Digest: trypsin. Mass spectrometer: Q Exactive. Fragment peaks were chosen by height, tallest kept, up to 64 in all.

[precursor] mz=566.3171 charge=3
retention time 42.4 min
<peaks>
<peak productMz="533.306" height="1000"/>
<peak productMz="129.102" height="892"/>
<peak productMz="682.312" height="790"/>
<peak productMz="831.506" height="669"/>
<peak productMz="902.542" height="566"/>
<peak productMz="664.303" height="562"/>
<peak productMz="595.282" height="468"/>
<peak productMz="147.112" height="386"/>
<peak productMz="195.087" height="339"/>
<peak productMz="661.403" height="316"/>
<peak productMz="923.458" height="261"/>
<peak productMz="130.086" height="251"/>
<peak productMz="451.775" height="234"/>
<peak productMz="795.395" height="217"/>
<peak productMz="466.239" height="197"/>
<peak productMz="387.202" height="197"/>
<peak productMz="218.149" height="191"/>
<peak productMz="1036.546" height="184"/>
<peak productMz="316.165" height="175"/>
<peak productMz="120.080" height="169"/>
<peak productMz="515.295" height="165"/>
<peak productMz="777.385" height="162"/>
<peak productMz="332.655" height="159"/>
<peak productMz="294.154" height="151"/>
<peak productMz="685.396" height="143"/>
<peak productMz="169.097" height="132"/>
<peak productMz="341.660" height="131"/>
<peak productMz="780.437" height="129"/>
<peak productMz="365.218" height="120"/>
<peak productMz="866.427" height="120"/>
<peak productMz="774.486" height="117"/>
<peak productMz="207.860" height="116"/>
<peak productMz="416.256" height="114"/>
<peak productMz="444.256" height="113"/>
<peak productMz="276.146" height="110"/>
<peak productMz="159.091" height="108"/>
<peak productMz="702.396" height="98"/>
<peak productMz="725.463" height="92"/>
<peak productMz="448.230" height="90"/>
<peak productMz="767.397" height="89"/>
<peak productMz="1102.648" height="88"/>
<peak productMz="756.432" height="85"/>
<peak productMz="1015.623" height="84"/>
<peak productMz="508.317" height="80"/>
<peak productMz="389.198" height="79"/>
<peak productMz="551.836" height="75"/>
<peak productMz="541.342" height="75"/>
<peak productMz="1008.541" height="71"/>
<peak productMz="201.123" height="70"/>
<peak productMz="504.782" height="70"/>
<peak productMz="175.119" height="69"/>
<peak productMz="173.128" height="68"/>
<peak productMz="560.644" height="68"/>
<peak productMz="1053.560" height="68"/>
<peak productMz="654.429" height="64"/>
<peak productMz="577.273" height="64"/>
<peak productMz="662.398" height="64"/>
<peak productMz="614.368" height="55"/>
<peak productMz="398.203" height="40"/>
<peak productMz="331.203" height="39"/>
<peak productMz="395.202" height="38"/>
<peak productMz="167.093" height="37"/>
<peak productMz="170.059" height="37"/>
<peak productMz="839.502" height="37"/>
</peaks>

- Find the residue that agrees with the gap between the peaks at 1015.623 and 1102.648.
  The peaks are 87.025 apart, matching serine (S) with residue mass 87.032.

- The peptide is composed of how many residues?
  Peptide length = 17 residues.

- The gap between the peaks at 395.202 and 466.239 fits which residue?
  The gap equals 71.037 and corresponds to alanine (A), which has a residue mass of 71.037.

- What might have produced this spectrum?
  HGVTAESLAGLKPAFAK
Conf.: 99%
Other contenders: n/a

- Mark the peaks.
  imm(F) at 120.080, y1-H2O at 129.102, y1-NH3 at 130.086, y1 at 147.112, a2 at 167.093, int. PA at 169.097, b2 at 195.087, y2-NH3 at 201.123, y2 at 218.149, b3-H2O at 276.146, b3 at 294.154, int. PAF at 316.165, y6²⁺ at 331.203, b7-H2O²⁺ at 332.655, b7²⁺ at 341.660, y3 at 365.218, int. PAFA at 387.202, b8-H2O²⁺ at 389.198, b4 at 395.202, b8²⁺ at 398.203, y8²⁺ at 416.256, int. KPAF at 444.256, b5-H2O at 448.230, y9²⁺ at 451.775, b5 at 466.239, y10²⁺ at 508.317, y5 at 533.306, y11²⁺ at 551.836, precursor-NH3³⁺ at 560.644, b6-H2O at 577.273, b6 at 595.282, y6 at 661.403, b7-H2O at 664.303, b7 at 682.312, y14²⁺ at 702.396, b16-NH3²⁺ at 767.397, y7 at 774.486, b8-H2O at 777.385, y16²⁺ at 780.437, b8 at 795.395, y8 at 831.506, b9 at 866.427, y9 at 902.542, b10 at 923.458, a11 at 1008.541, y10 at 1015.623, b11 at 1036.546, y11 at 1102.648

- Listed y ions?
  y1, y2, y3, y5, y6, y7, y8, y9, y10, y11, y14 and y16.

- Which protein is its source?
  Acetyl-CoA acetyltransferase (WJ35_03230, A0A1B4LGD6, Burkholderia ubonensis), residues 222 to 238.

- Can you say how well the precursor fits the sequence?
  We calculate m/z 566.3175, so the error is -0.8 ppm.

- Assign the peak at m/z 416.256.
  At m/z 416.256 the ion is y8²⁺, which denotes the last 8 residues (GLKPAFAK), charge 2+.